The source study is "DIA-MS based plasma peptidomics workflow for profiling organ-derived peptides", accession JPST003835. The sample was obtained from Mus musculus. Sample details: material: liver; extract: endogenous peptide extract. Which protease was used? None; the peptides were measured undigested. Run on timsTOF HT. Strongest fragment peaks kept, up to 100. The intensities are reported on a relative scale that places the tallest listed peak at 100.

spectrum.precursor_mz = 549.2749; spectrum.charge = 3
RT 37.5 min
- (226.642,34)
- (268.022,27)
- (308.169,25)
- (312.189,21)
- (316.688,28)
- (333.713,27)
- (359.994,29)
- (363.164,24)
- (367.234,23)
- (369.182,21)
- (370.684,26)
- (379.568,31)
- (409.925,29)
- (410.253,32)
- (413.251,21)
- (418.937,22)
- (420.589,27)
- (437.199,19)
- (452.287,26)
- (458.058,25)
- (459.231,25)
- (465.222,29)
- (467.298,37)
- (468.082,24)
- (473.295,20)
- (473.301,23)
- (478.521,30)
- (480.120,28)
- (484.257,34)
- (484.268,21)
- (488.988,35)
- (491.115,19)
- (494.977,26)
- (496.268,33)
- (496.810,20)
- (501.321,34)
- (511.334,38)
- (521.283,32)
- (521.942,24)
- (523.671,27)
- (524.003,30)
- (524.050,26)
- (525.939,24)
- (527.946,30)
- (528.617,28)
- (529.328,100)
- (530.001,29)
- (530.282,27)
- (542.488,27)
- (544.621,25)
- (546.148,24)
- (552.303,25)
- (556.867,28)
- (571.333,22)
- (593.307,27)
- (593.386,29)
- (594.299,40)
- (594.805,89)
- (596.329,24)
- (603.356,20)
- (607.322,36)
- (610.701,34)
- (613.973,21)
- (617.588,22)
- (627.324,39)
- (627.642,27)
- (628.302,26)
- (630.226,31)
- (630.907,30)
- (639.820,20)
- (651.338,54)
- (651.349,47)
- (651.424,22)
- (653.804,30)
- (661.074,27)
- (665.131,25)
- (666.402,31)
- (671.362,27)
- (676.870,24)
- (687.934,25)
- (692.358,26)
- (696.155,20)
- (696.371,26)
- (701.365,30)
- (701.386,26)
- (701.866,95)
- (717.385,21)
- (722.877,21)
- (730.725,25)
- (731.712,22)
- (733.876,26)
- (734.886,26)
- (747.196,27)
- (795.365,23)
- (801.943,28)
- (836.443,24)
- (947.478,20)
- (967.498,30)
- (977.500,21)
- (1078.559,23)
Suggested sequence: PM[+15.9949]TLGYWDIRGLAH
Confidence: probable
Mods: oxidation on M2 | Formula: C75H112N20O20S | Calculated monoisotopic mass: 1644.8082 Da | Error: -3.3 ppm | Explained intensity: 6% | Cleavages seen: 4 of 13 | Order taken from the database: P1-M2, T3-L4, G5-Y6, W7-D8, I9-H14
What each peak is: 484.257: y8++ | 594.299: y10++ | 666.402: y6 | 692.358: y12-H2O++ | 701.365: y12++